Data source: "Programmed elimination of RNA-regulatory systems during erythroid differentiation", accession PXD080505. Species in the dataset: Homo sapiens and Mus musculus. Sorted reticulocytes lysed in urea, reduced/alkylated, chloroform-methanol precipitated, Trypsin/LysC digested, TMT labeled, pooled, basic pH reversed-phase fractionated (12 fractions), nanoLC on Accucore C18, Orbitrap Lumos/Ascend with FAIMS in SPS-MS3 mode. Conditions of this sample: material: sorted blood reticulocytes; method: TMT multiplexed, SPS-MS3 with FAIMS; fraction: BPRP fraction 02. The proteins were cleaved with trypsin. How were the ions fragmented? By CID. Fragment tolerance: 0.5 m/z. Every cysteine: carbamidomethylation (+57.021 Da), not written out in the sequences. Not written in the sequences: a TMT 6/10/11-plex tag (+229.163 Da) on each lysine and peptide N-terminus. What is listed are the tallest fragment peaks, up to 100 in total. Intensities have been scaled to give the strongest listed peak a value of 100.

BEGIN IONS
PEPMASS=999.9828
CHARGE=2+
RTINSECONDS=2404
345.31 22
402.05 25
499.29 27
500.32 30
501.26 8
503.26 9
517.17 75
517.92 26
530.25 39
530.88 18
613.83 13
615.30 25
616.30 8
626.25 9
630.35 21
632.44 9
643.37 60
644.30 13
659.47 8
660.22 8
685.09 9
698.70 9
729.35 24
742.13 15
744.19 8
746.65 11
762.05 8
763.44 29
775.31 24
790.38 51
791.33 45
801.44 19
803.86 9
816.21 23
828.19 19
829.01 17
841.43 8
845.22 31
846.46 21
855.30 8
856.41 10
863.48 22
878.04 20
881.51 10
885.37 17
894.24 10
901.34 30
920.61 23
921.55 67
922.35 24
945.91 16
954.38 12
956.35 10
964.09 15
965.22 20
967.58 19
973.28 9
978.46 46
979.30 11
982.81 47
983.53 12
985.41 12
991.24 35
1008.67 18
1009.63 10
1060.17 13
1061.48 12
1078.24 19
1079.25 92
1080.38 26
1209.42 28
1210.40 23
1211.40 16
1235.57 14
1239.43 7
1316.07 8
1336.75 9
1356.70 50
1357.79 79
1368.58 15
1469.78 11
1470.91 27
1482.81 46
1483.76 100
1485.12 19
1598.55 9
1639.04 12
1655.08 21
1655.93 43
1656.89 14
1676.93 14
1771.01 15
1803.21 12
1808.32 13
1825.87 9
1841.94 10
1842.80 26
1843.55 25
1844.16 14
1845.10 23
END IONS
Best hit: DGQIFMSACQDQTIR - firm
Modifications: only the fixed ones | Molecular formula: C80[13C]4H136N23[15N]O28S2 | Error: +0.4 ppm | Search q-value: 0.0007 | Observed mass: 1997.951 Da | Order not shown by the fragments: S7-C9, Q12-R15
Interpreted peaks:
m/z 517.17: y4
m/z 632.44: y5
m/z 1209.42: y10
m/z 1356.70: y11
m/z 1469.78: y12
m/z 345.31: b1
m/z 402.05: b2
m/z 530.25: b3
m/z 643.37: b4
m/z 790.38: b5
m/z 921.55: b6
m/z 1239.43: b9
m/z 1482.81: b11
m/z 499.29: y4-18
m/z 626.25: b4-17
m/z 615.30: a4 or y5-17
m/z 1061.48: b8-18 or y9-17
m/z 644.30: b4 M+1
m/z 922.35: b6 M+1
m/z 1210.40: y10 M+1